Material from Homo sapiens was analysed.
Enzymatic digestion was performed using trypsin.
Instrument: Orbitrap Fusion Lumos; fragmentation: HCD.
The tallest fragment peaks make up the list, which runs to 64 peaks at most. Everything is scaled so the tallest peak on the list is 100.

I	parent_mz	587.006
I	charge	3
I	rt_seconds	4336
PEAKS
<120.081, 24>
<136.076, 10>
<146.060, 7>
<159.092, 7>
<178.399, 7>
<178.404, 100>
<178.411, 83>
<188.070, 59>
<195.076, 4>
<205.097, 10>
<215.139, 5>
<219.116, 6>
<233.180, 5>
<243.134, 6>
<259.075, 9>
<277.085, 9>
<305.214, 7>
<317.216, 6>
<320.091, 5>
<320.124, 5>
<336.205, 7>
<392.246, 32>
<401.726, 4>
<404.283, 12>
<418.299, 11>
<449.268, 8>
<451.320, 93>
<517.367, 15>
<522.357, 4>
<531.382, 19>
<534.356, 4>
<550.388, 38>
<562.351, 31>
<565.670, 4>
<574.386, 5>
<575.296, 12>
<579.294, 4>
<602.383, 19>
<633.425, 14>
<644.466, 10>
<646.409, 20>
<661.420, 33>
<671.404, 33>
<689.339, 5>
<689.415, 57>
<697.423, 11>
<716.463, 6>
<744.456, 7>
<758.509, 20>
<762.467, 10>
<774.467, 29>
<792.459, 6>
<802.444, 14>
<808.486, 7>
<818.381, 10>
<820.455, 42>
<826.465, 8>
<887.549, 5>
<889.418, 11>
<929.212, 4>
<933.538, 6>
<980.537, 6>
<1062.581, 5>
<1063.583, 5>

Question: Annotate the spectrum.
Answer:
y1 451.320
y2 550.388
y3 697.423
y4 826.465
b1 392.246
b3 602.383
b4 689.415
b5 820.455
b6 933.538
b7 1062.581
y3-CH4SO 633.425
y4-CH4SO 762.467
b4-H2O 671.404
b5-H2O 802.444
a3 574.386
a4 661.420
a5 792.459
p-CH4SO^3 565.670
whole tag 305.214
b7 13C 1063.583

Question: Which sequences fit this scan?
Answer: (+304.21)-SPLSMLEM(+15.99)VK(+304.21)
Probability: 99%

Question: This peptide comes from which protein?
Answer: Protein MMS22-like (MMS22L, Q6ZRQ5), residues 454 to 463.

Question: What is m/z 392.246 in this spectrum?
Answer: The annotation at m/z 392.246 is b1, which stands for the first residue (S), charge 1+.